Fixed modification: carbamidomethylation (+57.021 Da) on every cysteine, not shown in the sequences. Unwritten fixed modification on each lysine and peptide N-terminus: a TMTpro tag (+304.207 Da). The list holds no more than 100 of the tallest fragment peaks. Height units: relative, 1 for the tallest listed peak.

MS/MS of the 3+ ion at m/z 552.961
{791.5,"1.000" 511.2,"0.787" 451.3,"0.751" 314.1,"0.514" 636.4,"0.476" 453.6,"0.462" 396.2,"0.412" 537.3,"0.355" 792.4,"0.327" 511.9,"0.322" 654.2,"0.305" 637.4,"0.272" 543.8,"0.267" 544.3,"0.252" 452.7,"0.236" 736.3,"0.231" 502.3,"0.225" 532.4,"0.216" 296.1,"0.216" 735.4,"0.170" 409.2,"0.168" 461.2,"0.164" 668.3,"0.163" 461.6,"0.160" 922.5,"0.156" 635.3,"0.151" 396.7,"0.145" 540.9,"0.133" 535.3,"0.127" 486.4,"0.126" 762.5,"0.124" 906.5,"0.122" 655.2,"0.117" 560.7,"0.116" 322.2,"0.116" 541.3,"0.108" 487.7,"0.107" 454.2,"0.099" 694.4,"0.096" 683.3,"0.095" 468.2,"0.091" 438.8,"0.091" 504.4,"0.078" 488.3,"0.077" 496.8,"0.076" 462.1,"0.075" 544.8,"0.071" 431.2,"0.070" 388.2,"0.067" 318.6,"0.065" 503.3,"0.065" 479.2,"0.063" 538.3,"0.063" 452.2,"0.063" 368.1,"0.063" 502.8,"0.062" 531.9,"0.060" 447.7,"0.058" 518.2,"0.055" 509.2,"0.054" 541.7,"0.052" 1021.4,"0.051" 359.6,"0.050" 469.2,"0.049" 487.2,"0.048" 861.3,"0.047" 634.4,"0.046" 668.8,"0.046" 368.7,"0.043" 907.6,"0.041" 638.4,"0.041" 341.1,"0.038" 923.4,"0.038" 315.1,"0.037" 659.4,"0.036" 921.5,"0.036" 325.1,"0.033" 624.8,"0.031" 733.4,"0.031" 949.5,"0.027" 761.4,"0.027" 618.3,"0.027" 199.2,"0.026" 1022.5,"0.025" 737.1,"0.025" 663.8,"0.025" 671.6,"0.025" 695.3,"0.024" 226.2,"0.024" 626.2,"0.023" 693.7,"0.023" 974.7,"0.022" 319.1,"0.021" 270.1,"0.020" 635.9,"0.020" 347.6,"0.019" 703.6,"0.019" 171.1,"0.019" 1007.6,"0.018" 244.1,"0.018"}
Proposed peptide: TGN[+0.9840]GTWVVQSFR - 95%
Mods: deamidation on N3
Calculated mass: 1655.8592 Da
Cleavages seen: 7 of 11
Source protein: Lipoprotein (KY5_4656c, A0A291QDW9)
Taxon: Streptomyces formicae
Observed mass: 1655.861 Da
Residues the ladder does not order: T1-G4, F11-R12
Explained peaks: 511.2 = b7^2+; 636.4 = y5; 537.3 = y4; 511.9 = y8^2+; 736.3 = b5; 502.3 = b7-H2O^2+; 735.4 = y6; 409.2 = y3; 461.2 = y7^2+; 668.3 = b10^2+; 922.5 = b6; 635.3 = b4; 560.7 = b8^2+; 322.2 = y2; 538.3 = y4 isotope; 1021.4 = b7; 923.4 = b6 isotope; 921.5 = y7; 624.8 = b9^2+; 737.1 = b5 isotope

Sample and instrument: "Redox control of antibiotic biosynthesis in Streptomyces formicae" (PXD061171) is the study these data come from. organism=Streptomyces formicae. Sample details: material: whole-cell biomass; medium: SFM agar; time: 5 days growth. The digesting enzyme was trypsin. The spectra come from Orbitrap Eclipse, and fragmentation was by CID. The fragment scans are low resolution (about ±0.5 m/z).